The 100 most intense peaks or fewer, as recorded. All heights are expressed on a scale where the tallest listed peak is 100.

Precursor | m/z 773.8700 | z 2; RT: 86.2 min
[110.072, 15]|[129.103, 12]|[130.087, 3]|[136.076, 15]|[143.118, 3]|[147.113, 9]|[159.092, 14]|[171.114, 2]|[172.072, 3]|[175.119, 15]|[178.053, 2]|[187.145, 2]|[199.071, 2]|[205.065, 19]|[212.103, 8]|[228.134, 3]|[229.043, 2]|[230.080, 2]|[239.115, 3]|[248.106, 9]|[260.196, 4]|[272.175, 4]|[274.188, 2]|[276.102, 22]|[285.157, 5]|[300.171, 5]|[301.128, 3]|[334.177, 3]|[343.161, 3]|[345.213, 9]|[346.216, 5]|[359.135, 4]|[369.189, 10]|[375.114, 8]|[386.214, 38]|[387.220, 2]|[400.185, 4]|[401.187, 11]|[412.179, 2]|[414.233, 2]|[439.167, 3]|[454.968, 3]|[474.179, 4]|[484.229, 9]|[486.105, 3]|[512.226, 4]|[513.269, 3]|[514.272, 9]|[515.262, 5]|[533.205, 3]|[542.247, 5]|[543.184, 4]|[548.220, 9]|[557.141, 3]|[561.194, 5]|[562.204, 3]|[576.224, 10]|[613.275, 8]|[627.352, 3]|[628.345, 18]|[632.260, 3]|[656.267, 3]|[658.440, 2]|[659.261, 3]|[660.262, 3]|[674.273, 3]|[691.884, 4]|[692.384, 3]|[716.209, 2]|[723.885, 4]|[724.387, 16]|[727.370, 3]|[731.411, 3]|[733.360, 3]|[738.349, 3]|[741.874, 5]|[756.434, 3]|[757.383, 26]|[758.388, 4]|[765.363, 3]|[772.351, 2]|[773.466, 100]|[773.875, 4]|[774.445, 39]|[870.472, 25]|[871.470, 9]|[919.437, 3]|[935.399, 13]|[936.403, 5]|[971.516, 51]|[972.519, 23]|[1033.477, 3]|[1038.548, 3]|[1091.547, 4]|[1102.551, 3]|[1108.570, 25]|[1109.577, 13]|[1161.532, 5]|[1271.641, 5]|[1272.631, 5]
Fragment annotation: 971.52 [y(8)], 386.21 [y(3)], 757.38 [y(6)], 870.47 [y(7)], 1108.57 [y(9)], 972.52 [y(8) 13C], 276.10 [b(3)], 205.07 [b(2)], 628.35 [y(5)], 110.07 [H immonium], 175.12 [y(1)], 136.08 [Y immonium], 1109.58 [y(9) 13C], 369.19 [y(3)-17], 576.22 [b(5)], 871.47 [y(7) 13C], 248.11 [a(3)], 212.10 [b(3)-64], 613.28 [b(6)-64], 1271.64 [y(10)], 1161.53 [b(10)], 515.26 [y(4)], 741.87 [prec-64^2], 773.88 [prec^2], 1091.55 [y(9)-17], 512.23 [b(5)-64], 758.39 [y(6) 13C], 439.17 [b(4)], 301.13 [internal YH], 659.26 [b(6)-18], 239.12 [internal HT], 765.36 [prec-17^2], 387.22 [y(3) 13C]
Leading candidate: M[Oxidation]GAYHTIELEPNR, very high
Chemical formula: C66H103N19O22S
Error: +0.6 ppm
Intensity explained: 49%
Backbone bonds with an ion: 10 of 12
Organism: Homo sapiens

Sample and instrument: The sample under study is from Homo sapiens. Sample details: strain: HEK293T; material: cells; method: Q Exactive, data-dependent MS/MS. Digestion protease: trypsin. Fragmented by HCD.